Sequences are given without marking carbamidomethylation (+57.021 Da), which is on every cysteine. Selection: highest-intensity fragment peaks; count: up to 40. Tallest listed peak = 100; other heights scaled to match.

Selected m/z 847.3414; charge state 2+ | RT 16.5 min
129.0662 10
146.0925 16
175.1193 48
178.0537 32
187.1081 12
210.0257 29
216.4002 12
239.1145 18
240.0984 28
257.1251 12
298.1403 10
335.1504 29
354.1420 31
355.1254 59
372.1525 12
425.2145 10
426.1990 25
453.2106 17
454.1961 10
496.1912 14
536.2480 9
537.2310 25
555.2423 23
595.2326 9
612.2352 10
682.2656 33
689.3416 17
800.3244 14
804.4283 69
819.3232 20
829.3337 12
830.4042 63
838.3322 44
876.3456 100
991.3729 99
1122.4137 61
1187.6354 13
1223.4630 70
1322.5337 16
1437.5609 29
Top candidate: QQDVTMN(deam)GHSMECR
How sure: 99%
Next best: none in contention
Chemical formula: C64H104N22O26S3
Calculated monoisotopic mass: 1692.6654 Da
Precursor mass error: +1.7 ppm
Intensity explained: 69%
Bond coverage: 11 of 13
Protein's organism: Candidatus Nitrospira
Residues whose order the peaks leave open: M11-E12
Peak assignments:
ion	m/z
y1	175.1193
y2	335.1504
y4	595.2326
y5	682.2656
y6	819.3232
y7	876.3456
y8	991.3729
y8^2+	496.1912
y9	1122.4137
y10	1223.4630
y10^2+	612.2352
y11	1322.5337
y12	1437.5609
b2	257.1251
b3	372.1525
b2-H2O	239.1145
b2-NH3	240.0984
b3-H2O	354.1420
b3-NH3	355.1254
b4-H2O	453.2106
b4-NH3	454.1961
b5-NH3	555.2423
b7-H2O	800.3244
parent-H2O^2+	838.3322

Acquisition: This sample is of Candidatus Nitrospira inopinata origin. The peptides result from digestion with trypsin. Instrument: Q Exactive HF (fragmentation by HCD).